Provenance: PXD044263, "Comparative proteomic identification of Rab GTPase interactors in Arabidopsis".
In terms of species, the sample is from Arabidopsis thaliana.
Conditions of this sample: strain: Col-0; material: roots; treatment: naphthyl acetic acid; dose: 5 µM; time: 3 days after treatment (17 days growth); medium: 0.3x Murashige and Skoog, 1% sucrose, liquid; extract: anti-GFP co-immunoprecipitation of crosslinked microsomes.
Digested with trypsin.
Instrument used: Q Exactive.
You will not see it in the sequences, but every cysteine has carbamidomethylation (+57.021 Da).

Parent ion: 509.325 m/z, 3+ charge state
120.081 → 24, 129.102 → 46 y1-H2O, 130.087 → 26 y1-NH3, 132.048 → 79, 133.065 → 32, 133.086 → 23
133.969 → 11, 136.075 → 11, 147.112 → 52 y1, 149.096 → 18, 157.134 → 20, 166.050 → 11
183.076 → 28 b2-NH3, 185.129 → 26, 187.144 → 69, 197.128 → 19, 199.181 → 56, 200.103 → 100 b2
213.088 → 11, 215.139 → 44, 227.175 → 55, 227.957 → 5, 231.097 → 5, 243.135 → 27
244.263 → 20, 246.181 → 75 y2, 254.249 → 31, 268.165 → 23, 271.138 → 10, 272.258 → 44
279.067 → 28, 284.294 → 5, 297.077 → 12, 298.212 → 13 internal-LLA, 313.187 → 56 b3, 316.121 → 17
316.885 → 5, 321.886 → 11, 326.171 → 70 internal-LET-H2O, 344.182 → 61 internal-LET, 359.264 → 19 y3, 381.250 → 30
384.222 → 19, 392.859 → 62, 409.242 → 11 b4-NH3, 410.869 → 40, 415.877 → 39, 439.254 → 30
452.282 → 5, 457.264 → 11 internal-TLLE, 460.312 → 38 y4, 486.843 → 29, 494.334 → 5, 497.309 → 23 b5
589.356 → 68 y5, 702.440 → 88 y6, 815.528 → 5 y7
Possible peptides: {"AQLLALTLLETIVK": "confident, 99%"}
Mods: none; Bond coverage: 10 of 13; Precursor neutral mass: 1524.953 Da; Order not shown by the fragments: A1-Q2, L4-A5, L6-T7